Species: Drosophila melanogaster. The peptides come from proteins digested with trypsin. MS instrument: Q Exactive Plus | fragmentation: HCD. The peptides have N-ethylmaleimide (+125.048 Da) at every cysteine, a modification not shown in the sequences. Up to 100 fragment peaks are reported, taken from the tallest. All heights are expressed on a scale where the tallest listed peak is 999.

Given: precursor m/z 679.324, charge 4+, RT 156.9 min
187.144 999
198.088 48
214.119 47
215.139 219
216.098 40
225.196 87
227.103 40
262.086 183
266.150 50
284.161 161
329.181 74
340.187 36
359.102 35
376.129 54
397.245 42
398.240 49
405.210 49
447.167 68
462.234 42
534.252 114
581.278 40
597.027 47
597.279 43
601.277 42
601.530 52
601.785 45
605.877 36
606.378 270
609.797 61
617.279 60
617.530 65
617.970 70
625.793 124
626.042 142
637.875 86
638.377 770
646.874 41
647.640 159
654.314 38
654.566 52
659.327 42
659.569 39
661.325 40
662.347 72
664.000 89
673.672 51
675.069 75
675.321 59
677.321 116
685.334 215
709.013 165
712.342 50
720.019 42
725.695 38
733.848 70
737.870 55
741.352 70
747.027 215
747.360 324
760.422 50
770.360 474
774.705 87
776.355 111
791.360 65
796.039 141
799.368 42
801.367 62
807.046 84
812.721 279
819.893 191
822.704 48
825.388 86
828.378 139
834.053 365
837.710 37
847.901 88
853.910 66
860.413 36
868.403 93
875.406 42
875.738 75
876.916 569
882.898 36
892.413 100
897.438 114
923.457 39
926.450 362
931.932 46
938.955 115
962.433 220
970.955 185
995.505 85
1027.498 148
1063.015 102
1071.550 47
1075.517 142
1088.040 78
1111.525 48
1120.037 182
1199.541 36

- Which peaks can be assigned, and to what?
  405.210 y3 +TER; 534.252 y4 +E; 662.347 y5 +K; 923.457 y7 +NF; 462.234 y7++; 733.848 y11++; 791.360 y12++ +D; 847.901 y13++ +L; 897.438 y14++ +V; 970.955 y15++ +M[+15.9949]; 647.640 y15+++; 1027.498 y16++ +I; 685.334 y16+++; 1063.015 y17++ +A; 709.013 y17+++; 1120.037 y18++ +N; 747.027 y18+++; 796.039 y19+++ +M[+15.9949]; 597.279 y19++++; 834.053 y20+++ +N; 625.793 y20++++; 215.139 b2 +TL; 329.181 b3 +N; 938.955 y15-CH4SO++; 962.433 y15-NH3++; 1088.040 y18-CH4SO++; 1111.525 y18-NH3++; 187.144 a2; 675.069 p-NH3++++; 376.129 int. NM[+15.9949]N; 447.167 int. NM[+15.9949]NA; 626.042 y20++++ 13C; 675.321 p-NH3++++ 13C; 747.360 y18+++ 13C

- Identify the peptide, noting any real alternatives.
    TLNM[+15.9949]NAIM[+15.9949]VLDREEENFKETER, 0.99